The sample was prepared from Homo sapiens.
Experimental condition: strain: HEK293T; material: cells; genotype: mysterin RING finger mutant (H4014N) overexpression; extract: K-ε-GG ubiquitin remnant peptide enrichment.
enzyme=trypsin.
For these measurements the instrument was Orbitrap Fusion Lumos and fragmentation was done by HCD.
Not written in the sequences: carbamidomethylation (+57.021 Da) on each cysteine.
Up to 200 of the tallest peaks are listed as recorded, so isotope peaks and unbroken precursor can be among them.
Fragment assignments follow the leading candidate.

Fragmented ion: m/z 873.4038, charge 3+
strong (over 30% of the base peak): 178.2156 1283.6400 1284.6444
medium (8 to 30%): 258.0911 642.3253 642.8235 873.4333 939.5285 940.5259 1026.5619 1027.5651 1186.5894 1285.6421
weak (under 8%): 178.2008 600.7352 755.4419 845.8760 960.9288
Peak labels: 258.0911: internal-PC; 642.3253: y12 2+; 642.8235: y12 2+ 13C; 755.4419: y7; 939.5285: y9; 940.5259: y9 13C; 1026.5619: y10; 1027.5651: y10 13C; 1186.5894: y11; 1283.6400: y12; 1284.6444: y12 13C; 1285.6421: y12 13C2
Call: QDMCK[+114.0429]AATESVPCSPSPLAGEIR
Posterior probability: 60%
Runners-up: another sequence or form (40%)
Measured neutral mass: 2617.190 Da